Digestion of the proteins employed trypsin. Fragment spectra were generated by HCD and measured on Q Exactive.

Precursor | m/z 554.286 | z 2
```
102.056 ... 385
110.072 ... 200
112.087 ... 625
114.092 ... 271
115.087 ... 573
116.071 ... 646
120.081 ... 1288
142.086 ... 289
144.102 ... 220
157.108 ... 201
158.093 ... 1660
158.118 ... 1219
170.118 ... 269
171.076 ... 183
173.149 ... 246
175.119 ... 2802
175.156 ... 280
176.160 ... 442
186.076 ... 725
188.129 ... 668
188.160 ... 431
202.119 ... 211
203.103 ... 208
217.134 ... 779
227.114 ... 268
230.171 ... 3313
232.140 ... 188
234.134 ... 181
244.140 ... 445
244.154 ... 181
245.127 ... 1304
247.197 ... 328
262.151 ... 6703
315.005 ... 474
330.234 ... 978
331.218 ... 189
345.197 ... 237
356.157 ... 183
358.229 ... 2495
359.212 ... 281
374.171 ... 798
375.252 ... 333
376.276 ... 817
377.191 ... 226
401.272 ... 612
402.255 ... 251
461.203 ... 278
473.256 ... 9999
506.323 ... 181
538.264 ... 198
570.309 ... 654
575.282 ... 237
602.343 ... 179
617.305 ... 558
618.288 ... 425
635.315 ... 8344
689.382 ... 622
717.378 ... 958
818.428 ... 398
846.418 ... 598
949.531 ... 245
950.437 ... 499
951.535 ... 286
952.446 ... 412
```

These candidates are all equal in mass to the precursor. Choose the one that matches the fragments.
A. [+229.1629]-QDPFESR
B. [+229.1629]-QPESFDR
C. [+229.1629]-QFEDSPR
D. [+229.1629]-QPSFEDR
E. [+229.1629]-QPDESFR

Answer: A, [+229.1629]-QDPFESR.

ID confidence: 0.98
Peak labels: 175.119: y1, 262.151: y2, 538.264: y4, 635.315: y5, 358.229: b1, 473.256: b2, 570.309: b3, 717.378: b4, 846.418: b5, 157.108: y1-H2O, 158.093: y1-NH3, 244.140: y2-H2O, 245.127: y2-NH3, 374.171: y3-NH3, 617.305: y5-H2O, 618.288: y5-NH3, 330.234: a1, 689.382: a4, 818.428: a5, 461.203: internal-PFES, 102.056: imm E, 112.087: imm R-NH3, 120.081: imm F, 230.171: cleaved tag